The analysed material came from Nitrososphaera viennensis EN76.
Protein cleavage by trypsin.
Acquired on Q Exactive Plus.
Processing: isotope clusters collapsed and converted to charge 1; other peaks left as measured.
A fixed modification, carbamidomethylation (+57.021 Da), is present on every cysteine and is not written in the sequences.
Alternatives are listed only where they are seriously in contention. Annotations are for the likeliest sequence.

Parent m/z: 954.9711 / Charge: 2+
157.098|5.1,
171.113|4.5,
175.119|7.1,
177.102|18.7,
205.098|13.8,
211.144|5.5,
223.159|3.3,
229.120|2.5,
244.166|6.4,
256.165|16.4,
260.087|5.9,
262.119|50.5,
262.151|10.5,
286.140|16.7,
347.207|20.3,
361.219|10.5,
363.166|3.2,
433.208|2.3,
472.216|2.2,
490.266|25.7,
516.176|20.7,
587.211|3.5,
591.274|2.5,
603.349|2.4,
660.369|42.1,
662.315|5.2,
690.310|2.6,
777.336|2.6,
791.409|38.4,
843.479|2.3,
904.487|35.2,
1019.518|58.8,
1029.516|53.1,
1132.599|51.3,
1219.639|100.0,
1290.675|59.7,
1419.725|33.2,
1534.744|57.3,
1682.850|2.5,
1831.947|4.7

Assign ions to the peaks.
| m/z | ion |
|---|---|
| 175.119 | y1 |
| 262.151 | y2 |
| 361.219 | y3 |
| 490.266 | y4 |
| 603.349 | y5 |
| 660.369 | y6 |
| 791.409 | y7 |
| 904.487 | y8 |
| 1019.518 | y9 |
| 1132.599 | y10 |
| 1219.639 | y11 |
| 1290.675 | y12 |
| 1419.725 | y13 |
| 1534.744 | y14 |
| 205.098 | b2 |
| 262.119 | b3 |
| 690.310 | b7 |
| 777.336 | b8 |
| 472.216 | b5-H2O |
| 177.102 | a2 |
| 662.315 | a7 |
| 171.113 | int(GL) |
| 229.120 | int(LD) |
| 286.140 | int(GLD) |
| 433.208 | int(FGLD) |

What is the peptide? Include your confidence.
GFGLDEASLDIMGIEVSR
Confidence: 0.99

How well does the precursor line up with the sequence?
The error is -1.2 ppm, given a calculated m/z of 954.9722.